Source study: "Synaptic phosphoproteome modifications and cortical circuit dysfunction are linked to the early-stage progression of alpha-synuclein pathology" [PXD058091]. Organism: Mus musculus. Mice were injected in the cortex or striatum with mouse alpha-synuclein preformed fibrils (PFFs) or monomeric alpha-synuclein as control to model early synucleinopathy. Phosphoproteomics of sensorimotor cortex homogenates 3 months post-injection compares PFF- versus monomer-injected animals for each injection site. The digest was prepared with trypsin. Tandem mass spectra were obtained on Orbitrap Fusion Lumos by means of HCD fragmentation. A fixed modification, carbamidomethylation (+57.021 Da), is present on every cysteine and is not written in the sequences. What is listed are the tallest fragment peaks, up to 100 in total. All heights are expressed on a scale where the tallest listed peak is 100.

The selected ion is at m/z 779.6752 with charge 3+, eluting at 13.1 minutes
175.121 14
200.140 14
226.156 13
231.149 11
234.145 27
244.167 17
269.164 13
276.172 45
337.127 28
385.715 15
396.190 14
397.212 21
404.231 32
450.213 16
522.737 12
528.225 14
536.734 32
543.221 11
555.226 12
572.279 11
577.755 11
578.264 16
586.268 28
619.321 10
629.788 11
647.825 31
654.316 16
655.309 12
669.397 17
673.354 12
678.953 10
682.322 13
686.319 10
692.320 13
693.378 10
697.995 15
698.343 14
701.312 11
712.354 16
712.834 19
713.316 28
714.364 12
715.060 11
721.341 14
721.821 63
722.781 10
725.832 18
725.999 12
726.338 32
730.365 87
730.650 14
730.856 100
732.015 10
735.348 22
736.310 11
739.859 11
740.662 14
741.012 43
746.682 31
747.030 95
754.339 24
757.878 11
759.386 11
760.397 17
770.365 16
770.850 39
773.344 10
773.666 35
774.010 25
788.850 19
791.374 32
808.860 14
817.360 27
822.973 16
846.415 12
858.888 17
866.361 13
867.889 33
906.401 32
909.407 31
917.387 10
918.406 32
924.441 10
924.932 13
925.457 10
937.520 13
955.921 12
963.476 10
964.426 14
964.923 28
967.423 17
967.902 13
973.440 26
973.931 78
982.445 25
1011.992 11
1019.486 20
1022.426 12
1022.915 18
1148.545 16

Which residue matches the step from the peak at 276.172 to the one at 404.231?
For a gap of 128.059, the match is glutamine (Q), with residue mass 128.059.

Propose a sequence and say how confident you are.
FKQTTGS(+79.97)GSSQELDHEQYSK
Match probability: 0.90
Also possible: FKQTTGSGS(+79.97)SQELDHEQYSK [0.05]
The fragments leave the site open.

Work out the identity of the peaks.
* 747.030 = precursor-98^3
* 276.172 = b2
* 773.666 = precursor-18^3
* 867.889 = y16-98^2
* 906.401 = y7
* 791.374 = y6
* 918.406 = y17-98^2
* 404.231 = b3
* 817.360 = y15-98^2
* 234.145 = y2
* 982.445 = y18-98^2
* 774.010 = precursor-17^3
* 754.339 = y13^2
* 397.212 = y3
* 1019.486 = y8
* 788.850 = y14-98^2
* 1022.915 = y18-17^2
* 725.832 = y12^2
* 654.316 = y5
* 1148.545 = y9
* 396.190 = y6^2
* 730.650 = y19^3
* 866.361 = y15^2
* 682.322 = y11^2
* 1022.426 = y18-18^2
* 629.788 = y10-18^2